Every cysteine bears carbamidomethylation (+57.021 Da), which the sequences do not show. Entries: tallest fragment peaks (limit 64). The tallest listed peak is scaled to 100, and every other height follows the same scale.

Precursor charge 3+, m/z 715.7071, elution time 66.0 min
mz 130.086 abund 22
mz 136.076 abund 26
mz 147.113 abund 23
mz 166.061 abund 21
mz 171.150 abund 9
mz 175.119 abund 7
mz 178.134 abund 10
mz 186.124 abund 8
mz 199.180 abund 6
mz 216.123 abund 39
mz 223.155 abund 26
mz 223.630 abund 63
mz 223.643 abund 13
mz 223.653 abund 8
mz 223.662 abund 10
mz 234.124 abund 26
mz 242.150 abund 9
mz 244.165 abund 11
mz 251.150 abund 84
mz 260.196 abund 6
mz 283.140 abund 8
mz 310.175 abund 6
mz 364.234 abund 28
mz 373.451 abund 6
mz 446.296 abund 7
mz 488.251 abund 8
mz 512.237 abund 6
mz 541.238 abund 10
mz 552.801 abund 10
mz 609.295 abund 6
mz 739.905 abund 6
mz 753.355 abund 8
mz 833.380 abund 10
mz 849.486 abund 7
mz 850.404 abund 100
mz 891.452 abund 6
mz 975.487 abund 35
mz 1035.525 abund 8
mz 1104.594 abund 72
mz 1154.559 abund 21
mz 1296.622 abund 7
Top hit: LHLSGVLEFNGKPGSNNAYK 90%
Modifications: none
Elemental formula: C96H149N27O29
Calculated monoisotopic mass: 2144.1015 Da
Error: -0.9 ppm
Matched intensity: 48%
Bond coverage: 9 of 19
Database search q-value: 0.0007
Taxon: Cajanus cajan
Precursor neutral mass: 2144.099 Da
Order taken from the database: L1-H2, S4-E8, F9-N10, G11-K12, G14-S15, N16-A18
Fragment ions:
130.086 → y1-17
136.076 → Imm-Y
147.113 → y1
186.124 → int(GK)
223.155 → a2
251.150 → b2
310.175 → y2
364.234 → b3
541.238 → int(PGSNNA)
609.295 → y5
753.355 → y7
833.380 → y8-17
849.486 → b8
850.404 → y8
891.452 → y17^2
1035.525 → y10
1296.622 → y12

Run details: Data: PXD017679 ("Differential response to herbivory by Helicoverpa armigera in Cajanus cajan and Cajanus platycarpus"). The origin of the sample is Cajanus cajan. Experimental condition: material: leaf. Digestion enzyme: trypsin. Data acquired on Q Exactive HF.